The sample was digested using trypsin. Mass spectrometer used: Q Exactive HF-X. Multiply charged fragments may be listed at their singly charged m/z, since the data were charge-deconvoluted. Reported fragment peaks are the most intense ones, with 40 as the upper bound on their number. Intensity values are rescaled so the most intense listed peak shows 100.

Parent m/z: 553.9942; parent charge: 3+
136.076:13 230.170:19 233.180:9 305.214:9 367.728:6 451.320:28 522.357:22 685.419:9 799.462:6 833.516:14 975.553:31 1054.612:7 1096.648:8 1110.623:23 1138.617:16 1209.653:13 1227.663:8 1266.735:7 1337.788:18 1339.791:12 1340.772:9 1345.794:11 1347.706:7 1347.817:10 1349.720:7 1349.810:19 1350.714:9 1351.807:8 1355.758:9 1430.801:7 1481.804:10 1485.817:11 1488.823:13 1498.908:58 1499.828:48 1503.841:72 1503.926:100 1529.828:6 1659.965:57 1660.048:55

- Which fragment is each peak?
  y1 +K[TMTpro] (451.320), y2 +A (522.357), y3 +Y (685.419), y4 +N (799.462), b6 (975.553), b7 +Y (1138.617), b8 +A (1209.653), a7 (1110.623), precursor (1659.965), immonium Y (136.076), cleaved tag (305.214)

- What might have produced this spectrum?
  [TMTpro]-RDSVVNYAK[TMTpro]
Estimated confidence: 0.99

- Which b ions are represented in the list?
  b6, b7 and b8.

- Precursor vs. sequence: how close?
  The expected m/z is 553.9940, making the error +0.4 ppm.

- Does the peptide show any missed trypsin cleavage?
  No cut occurred after R1, so the count is 1.